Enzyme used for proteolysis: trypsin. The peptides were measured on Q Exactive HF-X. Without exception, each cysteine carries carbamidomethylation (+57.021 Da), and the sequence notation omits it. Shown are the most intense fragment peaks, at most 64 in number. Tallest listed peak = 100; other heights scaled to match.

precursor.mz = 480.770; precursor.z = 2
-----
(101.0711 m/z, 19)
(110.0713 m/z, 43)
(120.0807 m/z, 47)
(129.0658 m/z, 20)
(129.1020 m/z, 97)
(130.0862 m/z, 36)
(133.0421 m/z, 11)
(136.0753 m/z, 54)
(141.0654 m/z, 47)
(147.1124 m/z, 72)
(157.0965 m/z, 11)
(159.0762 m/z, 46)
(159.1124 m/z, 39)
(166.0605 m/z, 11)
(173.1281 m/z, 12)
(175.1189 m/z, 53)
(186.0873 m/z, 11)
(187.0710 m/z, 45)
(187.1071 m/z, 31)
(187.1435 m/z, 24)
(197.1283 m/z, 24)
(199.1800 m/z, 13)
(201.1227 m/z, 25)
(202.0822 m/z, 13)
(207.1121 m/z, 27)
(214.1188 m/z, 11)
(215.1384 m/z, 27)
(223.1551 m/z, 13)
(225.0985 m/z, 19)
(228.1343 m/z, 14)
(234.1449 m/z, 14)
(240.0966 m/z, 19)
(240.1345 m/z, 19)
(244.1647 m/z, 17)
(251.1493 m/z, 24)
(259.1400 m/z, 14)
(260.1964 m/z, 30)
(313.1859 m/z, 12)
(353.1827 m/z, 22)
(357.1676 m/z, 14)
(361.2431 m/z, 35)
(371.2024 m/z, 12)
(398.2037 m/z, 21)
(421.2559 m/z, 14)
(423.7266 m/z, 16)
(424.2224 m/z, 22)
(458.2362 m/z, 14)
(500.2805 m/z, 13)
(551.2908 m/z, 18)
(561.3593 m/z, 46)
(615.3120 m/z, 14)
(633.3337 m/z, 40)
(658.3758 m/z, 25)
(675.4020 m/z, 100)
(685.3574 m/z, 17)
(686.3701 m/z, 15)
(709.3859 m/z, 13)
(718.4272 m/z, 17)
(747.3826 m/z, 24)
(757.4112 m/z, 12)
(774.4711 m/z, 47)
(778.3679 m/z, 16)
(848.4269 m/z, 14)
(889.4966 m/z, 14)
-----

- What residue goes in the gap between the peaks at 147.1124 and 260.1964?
  With a residue mass of 113.0841, leucine or isoleucine (L/I) matches the gap of 113.0840.

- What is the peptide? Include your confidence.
  1. ADVNSLTLK | secure

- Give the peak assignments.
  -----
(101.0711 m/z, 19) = ?
(110.0713 m/z, 43) = ?
(120.0807 m/z, 47) = ?
(129.0658 m/z, 20) = ?
(129.1020 m/z, 97) = y1-H2O
(130.0862 m/z, 36) = y1-NH3
(133.0421 m/z, 11) = ?
(136.0753 m/z, 54) = ?
(141.0654 m/z, 47) = ?
(147.1124 m/z, 72) = y1
(157.0965 m/z, 11) = ?
(159.0762 m/z, 46) = a2
(159.1124 m/z, 39) = ?
(166.0605 m/z, 11) = ?
(173.1281 m/z, 12) = ?
(175.1189 m/z, 53) = ?
(186.0873 m/z, 11) = ?
(187.0710 m/z, 45) = b2
(187.1071 m/z, 31) = ?
(187.1435 m/z, 24) = ?
(197.1283 m/z, 24) = ?
(199.1800 m/z, 13) = ?
(201.1227 m/z, 25) = ?
(202.0822 m/z, 13) = ?
(207.1121 m/z, 27) = ?
(214.1188 m/z, 11) = ?
(215.1384 m/z, 27) = ?
(223.1551 m/z, 13) = ?
(225.0985 m/z, 19) = ?
(228.1343 m/z, 14) = ?
(234.1449 m/z, 14) = ?
(240.0966 m/z, 19) = ?
(240.1345 m/z, 19) = ?
(244.1647 m/z, 17) = ?
(251.1493 m/z, 24) = ?
(259.1400 m/z, 14) = ?
(260.1964 m/z, 30) = y2
(313.1859 m/z, 12) = ?
(353.1827 m/z, 22) = ?
(357.1676 m/z, 14) = ?
(361.2431 m/z, 35) = y3
(371.2024 m/z, 12) = ?
(398.2037 m/z, 21) = ?
(421.2559 m/z, 14) = ?
(423.7266 m/z, 16) = ?
(424.2224 m/z, 22) = ?
(458.2362 m/z, 14) = ?
(500.2805 m/z, 13) = ?
(551.2908 m/z, 18) = ?
(561.3593 m/z, 46) = y5
(615.3120 m/z, 14) = ?
(633.3337 m/z, 40) = ?
(658.3758 m/z, 25) = y6-NH3
(675.4020 m/z, 100) = y6
(685.3574 m/z, 17) = ?
(686.3701 m/z, 15) = ?
(709.3859 m/z, 13) = ?
(718.4272 m/z, 17) = ?
(747.3826 m/z, 24) = ?
(757.4112 m/z, 12) = ?
(774.4711 m/z, 47) = y7
(778.3679 m/z, 16) = ?
(848.4269 m/z, 14) = ?
(889.4966 m/z, 14) = y8
-----

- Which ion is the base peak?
  m/z 675.4020 is y6: the last 6 residues (NSLTLK), charge 1+.